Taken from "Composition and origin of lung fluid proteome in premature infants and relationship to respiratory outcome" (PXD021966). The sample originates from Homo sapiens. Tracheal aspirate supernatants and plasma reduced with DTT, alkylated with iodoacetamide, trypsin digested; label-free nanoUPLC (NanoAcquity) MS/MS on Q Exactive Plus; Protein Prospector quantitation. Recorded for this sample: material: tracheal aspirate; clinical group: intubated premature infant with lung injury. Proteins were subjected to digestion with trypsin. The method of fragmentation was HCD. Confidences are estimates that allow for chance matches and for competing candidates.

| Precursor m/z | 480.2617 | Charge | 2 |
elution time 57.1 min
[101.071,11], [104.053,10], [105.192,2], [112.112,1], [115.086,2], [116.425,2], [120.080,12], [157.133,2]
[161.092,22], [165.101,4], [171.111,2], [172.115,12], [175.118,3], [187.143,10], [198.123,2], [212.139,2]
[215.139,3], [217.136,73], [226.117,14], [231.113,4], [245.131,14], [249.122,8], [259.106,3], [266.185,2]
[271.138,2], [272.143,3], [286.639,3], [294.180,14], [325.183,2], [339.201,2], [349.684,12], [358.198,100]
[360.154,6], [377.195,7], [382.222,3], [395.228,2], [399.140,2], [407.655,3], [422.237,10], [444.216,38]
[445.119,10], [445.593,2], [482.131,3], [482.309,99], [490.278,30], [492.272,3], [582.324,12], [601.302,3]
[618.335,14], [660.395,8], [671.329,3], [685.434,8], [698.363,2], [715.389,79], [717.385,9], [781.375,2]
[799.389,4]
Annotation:
* 358.198 = y6++
* 715.389 = y6
* 217.136 = a2
* 490.278 = y4
* 245.131 = b2
* 226.117 = internal-PQ
* 618.335 = y5
* 349.684 = y6-NH3++
* 101.071 = Imm-Q
* 104.053 = Imm-M
* 377.195 = y3
* 175.118 = y1
* 339.201 = internal-LPQ
* 198.123 = internal-PQ-CO
* 698.363 = y6-NH3
ID: MLPQLVCR (99%)
Modifications: none
Theoretical neutral mass: 958.5092 Da
Intensity explained: 52%
Cleavages seen: 5 of 7
Organism: Homo sapiens
Measured neutral mass: 958.509 Da